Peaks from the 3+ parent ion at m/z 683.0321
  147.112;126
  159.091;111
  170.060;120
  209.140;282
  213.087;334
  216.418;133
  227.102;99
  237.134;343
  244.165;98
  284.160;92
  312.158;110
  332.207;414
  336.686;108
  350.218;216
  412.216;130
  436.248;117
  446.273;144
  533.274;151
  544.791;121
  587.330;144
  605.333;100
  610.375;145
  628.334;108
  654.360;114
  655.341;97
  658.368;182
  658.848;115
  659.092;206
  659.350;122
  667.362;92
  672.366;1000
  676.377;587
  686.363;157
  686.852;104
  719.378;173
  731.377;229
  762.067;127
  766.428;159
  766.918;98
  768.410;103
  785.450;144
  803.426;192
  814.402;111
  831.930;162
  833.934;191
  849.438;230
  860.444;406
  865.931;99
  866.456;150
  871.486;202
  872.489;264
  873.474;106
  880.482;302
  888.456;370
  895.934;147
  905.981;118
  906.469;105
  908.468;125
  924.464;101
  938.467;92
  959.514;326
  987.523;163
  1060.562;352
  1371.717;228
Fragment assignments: 147.112: y1, 446.273: y4, 672.366: y6, 336.686: y6(2+), 785.450: y7, 872.489: y8, 959.514: y9, 1060.562: y10, 1371.717: y13, 686.363: y13(2+), 849.438: y17(2+), 905.981: y18(2+), 237.134: b2, 350.218: b3, 676.377: b7, 888.456: b9, 987.523: b10, 544.791: b11(2+), 654.360: y6-18, 655.341: y6-17, 332.207: b3-18, 587.330: b6-18, 658.368: b7-18, 209.140: a2, 213.087: int. PD, 227.102: int. PE, 412.216: int. PEGK
Ranked matches:
1. HVLPASAPDVTSSLPEGKNK: 0.99
PTMs: none
Chemical formula: C89H147N25O30
Monoisotopic mass: 2046.0746 Da
Explained intensity: 56%
Cleavages seen: 11 of 19
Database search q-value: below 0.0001
Measured neutral mass: 2046.074 Da

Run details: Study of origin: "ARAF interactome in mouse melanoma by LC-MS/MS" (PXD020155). Derived from Mus musculus. The study asks which proteins bind ARAF in NRAS-mutated mouse melanoma cells. Endogenous ARAF was immunoprecipitated from ARAF-only cells (BRAF and CRAF double knockout, 5 replicates) and from control cells with shRNA knockdown of ARAF (4 replicates). The immune complexes were compared by label-free quantitative LC-MS/MS. Experimental condition: strain: NRAS-mutated mouse melanoma cells; material: cultured melanoma cells; medium: HAM F-12 with 10% fetal bovine serum; extract: anti-ARAF immunoprecipitation, on-bead tryptic digest. The protein sample was treated with trypsin for digestion. MS/MS on Q Exactive HF-X, fragmentation by HCD.